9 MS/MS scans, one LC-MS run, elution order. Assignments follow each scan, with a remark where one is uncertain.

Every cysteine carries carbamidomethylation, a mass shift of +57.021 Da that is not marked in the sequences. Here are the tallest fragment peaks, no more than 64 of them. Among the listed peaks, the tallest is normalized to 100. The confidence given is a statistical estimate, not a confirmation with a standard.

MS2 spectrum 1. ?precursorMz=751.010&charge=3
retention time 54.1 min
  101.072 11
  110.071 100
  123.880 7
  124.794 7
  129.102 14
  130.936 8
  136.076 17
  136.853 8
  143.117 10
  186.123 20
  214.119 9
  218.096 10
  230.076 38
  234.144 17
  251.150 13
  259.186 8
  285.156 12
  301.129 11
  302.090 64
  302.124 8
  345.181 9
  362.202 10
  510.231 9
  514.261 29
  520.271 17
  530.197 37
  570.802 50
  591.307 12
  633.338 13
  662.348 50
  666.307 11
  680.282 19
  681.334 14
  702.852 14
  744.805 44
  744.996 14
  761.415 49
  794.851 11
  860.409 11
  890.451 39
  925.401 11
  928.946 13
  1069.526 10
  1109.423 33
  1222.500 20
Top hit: N[Deamidated]NYHYEATDLHEVAAGTQSK selected as M+2
Confidence: medium
Alternative assignments: NN[Deamidated]YHYEATDLHEVAAGTQSK selected as M+2, very low
Ion assignments for the leading candidate: 110.071 [imm H] | 570.802 [y11 2+] | 662.348 [y7] | 761.415 [y8] | 744.805 [b12 2+] | 890.451 [y9] | 230.076 [b2] | 530.197 [b4] | 1109.423 [b9] | 514.261 [y10 2+] | 1222.500 [b10] | 680.282 [b11 2+] | 234.144 [y2] | 136.076 [imm Y] | 520.271 [y5] | 129.102 [y1-H2O] | 928.946 [y17 2+] | 251.150 [int(LH)] | 591.307 [y6] | 860.409 [y16 2+] | 101.072 [imm Q] | 301.129 [int(YH)] | 362.202 [y3] | 345.181 [y3-NH3]

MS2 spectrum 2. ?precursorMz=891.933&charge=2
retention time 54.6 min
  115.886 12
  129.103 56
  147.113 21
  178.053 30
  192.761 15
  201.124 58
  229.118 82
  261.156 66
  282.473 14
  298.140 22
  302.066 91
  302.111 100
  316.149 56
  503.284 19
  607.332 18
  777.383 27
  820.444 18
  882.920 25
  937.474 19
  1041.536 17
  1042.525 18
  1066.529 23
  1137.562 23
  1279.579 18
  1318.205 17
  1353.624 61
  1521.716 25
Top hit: VESLSEAEYRDELNK selected as M+1
Confidence: high
Molecular formula: C75H120N20O30
Cleavages seen: 9 of 14
Ion assignments: 229.118 [b2] | 261.156 [y2] | 1353.624 [y11] | 201.124 [a2] | 129.103 [y1-H2O] | 316.149 [b3] | 777.383 [y13 2+] | 1521.716 [b13] | 882.920 [p-NH3 2+] | 1137.562 [y9] | 1066.529 [y8] | 298.140 [b3-H2O] | 147.113 [y1] | 937.474 [y7] | 503.284 [y4] | 1279.579 [b11]

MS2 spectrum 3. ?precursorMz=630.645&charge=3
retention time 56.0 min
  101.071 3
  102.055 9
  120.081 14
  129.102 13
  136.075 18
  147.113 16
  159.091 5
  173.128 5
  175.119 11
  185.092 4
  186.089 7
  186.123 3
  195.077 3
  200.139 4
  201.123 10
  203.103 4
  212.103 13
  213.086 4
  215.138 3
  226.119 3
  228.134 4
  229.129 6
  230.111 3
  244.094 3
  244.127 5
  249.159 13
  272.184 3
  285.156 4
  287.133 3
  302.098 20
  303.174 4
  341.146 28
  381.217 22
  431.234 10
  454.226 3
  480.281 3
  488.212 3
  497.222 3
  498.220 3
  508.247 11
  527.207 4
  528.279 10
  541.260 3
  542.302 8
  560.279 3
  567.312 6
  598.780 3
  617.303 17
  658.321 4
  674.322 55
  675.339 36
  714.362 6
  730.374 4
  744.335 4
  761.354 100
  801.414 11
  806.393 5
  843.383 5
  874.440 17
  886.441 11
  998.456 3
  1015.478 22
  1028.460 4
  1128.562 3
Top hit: DKVNAFPNELSGGEQQR selected as M+1
Confidence: high
Molecular formula: C79H125N25O29
Cleavages seen: 12 of 16
Ion assignments: 761.354 [y7] | 674.322 [y6] | 675.339 [b6] | 341.146 [int(PNE)] | 1015.478 [b9] | 874.440 [y8] | 617.303 [y5] | 120.081 [imm F] | 212.103 [int(PN)] | 508.247 [b9 2+] | 175.119 [y1] | 886.441 [b8] | 201.123 [int(LS)] | 528.279 [b5] | 431.234 [y3] | 102.055 [imm E] | 186.089 [int(NA)] | 244.127 [b2] | 173.128 [int(LS-CO)] | 303.174 [y2] | 285.156 [int(VNA)] | 658.321 [b6-NH3] | 744.335 [y7-NH3] | 101.071 [imm Q] | 598.780 [y11-H2O 2+] | 560.279 [y4] | 541.260 [int(PNELS)] | 226.119 [b2-H2O] | 488.212 [int(FPNE)] | 998.456 [b9-NH3] | 244.094 [int(NE)] | 1128.562 [b10]

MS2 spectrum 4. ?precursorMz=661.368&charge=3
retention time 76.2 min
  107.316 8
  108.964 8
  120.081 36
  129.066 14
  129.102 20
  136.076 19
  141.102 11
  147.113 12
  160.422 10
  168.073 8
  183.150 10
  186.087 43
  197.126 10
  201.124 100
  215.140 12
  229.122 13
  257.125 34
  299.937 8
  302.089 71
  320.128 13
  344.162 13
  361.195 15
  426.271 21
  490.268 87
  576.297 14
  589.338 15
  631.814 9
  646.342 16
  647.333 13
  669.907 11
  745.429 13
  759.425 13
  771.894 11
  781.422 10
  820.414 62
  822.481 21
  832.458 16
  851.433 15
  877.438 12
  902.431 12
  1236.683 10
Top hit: GAGAPIKNIQGAASGVVPVM[Oxidation]K selected as M+1
Confidence: fairly high
Molecular formula: C86H149N25O26S
Cleavages seen: 9 of 20
Ion assignments: 490.268 [y4] | 186.087 [b3] | 257.125 [b4] | 426.271 [y4-CH4SO] | 822.481 [b9] | 129.102 [y1-H2O] | 832.458 [y8] | 589.338 [y5] | 129.066 [b2] | 344.162 [int(PVM[Oxidation])] | 745.429 [y7] | 147.113 [y1] | 1236.683 [b14]

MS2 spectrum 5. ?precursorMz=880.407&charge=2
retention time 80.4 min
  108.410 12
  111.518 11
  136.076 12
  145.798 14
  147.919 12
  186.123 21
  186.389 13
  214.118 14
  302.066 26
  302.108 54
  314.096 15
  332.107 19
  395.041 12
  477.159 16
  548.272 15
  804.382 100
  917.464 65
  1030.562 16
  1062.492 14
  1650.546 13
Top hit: DDTYYALLGAQDANTK selected as M+1
Confidence: fairly high
Molecular formula: C76H115N19O29
Cleavages seen: 3 of 15
Ion assignments: 804.382 [y8] | 917.464 [y9] | 332.107 [b3] | 477.159 [b4-H2O] | 314.096 [b3-H2O] | 136.076 [imm Y]

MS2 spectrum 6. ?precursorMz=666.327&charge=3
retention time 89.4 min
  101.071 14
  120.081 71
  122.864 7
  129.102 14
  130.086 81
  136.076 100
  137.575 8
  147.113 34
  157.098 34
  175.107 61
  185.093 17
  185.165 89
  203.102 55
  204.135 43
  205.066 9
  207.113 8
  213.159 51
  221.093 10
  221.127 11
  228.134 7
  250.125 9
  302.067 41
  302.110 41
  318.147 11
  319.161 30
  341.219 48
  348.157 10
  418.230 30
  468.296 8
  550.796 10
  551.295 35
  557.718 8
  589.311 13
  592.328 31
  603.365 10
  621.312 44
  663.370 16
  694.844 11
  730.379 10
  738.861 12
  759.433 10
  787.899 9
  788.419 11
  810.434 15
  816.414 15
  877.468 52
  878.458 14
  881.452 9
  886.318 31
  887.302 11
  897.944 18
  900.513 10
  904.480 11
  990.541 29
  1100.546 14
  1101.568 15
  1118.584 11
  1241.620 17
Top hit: TTYGVSFPM[Oxidation]HELTVVN[Deamidated]GK
Confidence: high
Molecular formula: C89H137N21O29S
Cleavages seen: 9 of 17
Ion assignments: 136.076 [imm Y] | 130.086 [y1-NH3] | 120.081 [imm F] | 175.107 [a2] | 203.102 [b2] | 621.312 [y11 2+] | 204.135 [y2] | 157.098 [int(GV)] | 147.113 [y1] | 319.161 [y3] | 418.230 [y4] | 897.944 [y16 2+] | 1241.620 [y11] | 185.093 [b2-H2O] | 816.414 [y15 2+] | 129.102 [y1-H2O] | 589.311 [y11-CH4SO 2+] | 694.844 [y12 2+] | 348.157 [b3-H2O] | 221.093 [int(YG)] | 787.899 [y14 2+]

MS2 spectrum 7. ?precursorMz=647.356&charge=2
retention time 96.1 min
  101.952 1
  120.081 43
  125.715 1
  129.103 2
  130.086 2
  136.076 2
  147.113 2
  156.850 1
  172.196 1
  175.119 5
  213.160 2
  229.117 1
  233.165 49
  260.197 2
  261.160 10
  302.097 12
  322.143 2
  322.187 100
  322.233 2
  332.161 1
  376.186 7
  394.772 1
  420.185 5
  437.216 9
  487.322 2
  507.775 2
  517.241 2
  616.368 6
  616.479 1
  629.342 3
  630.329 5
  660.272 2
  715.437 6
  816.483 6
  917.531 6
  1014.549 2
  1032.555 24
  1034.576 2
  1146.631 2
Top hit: FLDTTVENILK selected as M+1
Confidence: high
Molecular formula: C59H97N13O19
Cleavages seen: 8 of 10
Ion assignments: 233.165 [a2] | 120.081 [imm F] | 1032.555 [y9] | 261.160 [b2] | 376.186 [b3] | 917.531 [y8] | 616.368 [y5] | 715.437 [y6] | 816.483 [y7] | 147.113 [y1] | 487.322 [y4] | 260.197 [y2] | 507.775 [y9-H2O 2+] | 129.103 [y1-H2O] | 1014.549 [y9-H2O] | 130.086 [y1-NH3] | 229.117 [int(LD)]

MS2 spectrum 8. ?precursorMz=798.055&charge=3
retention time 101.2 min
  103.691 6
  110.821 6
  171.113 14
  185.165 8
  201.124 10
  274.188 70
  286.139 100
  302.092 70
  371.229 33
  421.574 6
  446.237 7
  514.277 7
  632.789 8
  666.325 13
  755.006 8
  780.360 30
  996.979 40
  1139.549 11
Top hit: IGDIGAVIQHYTEDVNGYGDVR selected as M+1
Confidence: fairly high
Molecular formula: C104H159N29O36
Cleavages seen: 8 of 21
Ion assignments: 286.139 [b3] | 274.188 [y2] | 996.979 [y18 2+] | 780.360 [y7] | 171.113 [b2] | 666.325 [y6] | 1139.549 [y21 2+] | 446.237 [y4]

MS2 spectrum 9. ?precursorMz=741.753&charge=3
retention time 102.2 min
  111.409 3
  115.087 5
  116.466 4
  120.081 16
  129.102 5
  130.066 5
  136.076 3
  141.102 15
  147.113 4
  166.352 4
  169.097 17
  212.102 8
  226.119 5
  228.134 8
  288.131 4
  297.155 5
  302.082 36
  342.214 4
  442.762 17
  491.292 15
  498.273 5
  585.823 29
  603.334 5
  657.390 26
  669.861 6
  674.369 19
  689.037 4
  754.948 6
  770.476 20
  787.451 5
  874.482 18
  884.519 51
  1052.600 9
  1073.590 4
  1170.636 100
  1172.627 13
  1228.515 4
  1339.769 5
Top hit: NKVTTILNPAPAQSIADDLLK selected as M+1
Confidence: high
Molecular formula: C98H168N26O32
Cleavages seen: 12 of 20
Ion assignments: 1170.636 [y11] | 884.519 [b8] | 585.823 [y11 2+] | 657.390 [b6] | 770.476 [b7] | 674.369 [y6] | 874.482 [y8] | 169.097 [int(PA)] | 442.762 [b8 2+] | 491.292 [b9 2+] | 141.102 [int(PA-CO)] | 1052.600 [b10] | 228.134 [int(LN)] | 212.102 [int(NP)] | 669.861 [y13 2+] | 603.334 [y5] | 787.451 [y7] | 226.119 [b2-NH3] | 129.102 [y1-H2O] | 297.155 [int(PAQ)] | 1073.590 [y10] | 147.113 [y1] | 342.214 [b3]

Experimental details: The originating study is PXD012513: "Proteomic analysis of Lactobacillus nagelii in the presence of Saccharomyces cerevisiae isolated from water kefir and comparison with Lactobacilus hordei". Cultures TCA-precipitated, acetone washed, urea lysis with glass-bead disruption, DTT reduction, chloroacetamide alkylation, trypsin digestion, C18 desalting; nanoLC C18 120 min gradient on Q Exactive HF, data-dependent HCD, label-free. Conditions of this sample: organism: Liquorilactobacillus hordei; strain: TMW 1.1822; material: whole culture cells; treatment: none (single culture); time: 10 hour; medium: water kefir medium. The digesting enzyme was trypsin. Fragmentation was carried out by HCD, with Q Exactive HF as the instrument.